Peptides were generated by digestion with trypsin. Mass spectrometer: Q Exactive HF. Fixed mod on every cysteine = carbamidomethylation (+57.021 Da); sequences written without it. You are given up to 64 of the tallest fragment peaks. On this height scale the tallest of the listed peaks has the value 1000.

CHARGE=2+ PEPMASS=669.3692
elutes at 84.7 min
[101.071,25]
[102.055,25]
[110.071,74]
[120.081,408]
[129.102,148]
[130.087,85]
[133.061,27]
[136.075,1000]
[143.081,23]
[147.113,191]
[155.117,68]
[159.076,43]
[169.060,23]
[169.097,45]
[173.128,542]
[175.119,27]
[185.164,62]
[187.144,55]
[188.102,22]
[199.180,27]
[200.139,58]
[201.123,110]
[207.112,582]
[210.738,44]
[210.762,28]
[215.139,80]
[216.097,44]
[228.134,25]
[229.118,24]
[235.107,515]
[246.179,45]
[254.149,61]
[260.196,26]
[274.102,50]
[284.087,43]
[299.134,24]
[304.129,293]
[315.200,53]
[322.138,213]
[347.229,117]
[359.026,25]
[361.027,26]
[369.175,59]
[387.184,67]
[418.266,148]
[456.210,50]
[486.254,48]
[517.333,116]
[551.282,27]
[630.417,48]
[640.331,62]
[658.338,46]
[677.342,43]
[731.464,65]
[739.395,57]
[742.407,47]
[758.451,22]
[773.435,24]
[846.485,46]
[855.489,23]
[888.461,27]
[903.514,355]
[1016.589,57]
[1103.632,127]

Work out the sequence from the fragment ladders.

The neutral mass of the precursor (m/z 669.3692, 2+) is 1336.724 Da.

y ladder as read from the C-terminus, with water plus a proton (19.018) as the base:
y1 147.113: +128.095 = K
y2 246.179: +99.066 = V
y3 347.229: +101.050 = T
y4 418.266: +71.037 = A
y5 517.333: +99.067 = V
y6 630.417: +113.084 = L/I
y7 731.464: +101.047 = T
y8 846.485: +115.021 = D
y9 903.514: +57.029 = G
y10 1016.589: +113.075 = L/I
y11 1103.632: +87.043 = S
MH+ exceeds the last y ion by 234.10, corresponding to a gap that fits A + Y, or F + S, or H + P (order open)

b series, read from the N-terminus, starting from a proton (1.007):
b2 235.107: +234.100 = a gap that fits A + Y, or F + S, or H + P (order open)
b3 322.138: +87.031 = S

So far the sequence reads {234.100}SLGDTLVATVK, with masses in place of the unread parts. I and L are not distinguished.

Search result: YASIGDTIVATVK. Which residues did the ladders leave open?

- YA: calculated 234.100, observed 234.100
The peptide's calculated mass is 1336.724 Da.

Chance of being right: 0.99
Identified fragments:
mz,ion
136.075,Imm-Y
207.112,a2
173.128,internal SI-CO
235.107,b2
903.514,y9
304.129,b3-H2O
322.138,b3
147.113,y1
418.266,y4
129.102,y1-H2O
1103.632,y11
347.229,y3
517.333,y5
201.123,internal SI
130.087,y1-NH3
215.139,internal TI
387.184,internal IGDT
731.464,y7
1016.589,y10
187.144,internal TI-CO
274.102,internal GDT
630.417,y6
846.485,y8
246.179,y2
159.076,internal AS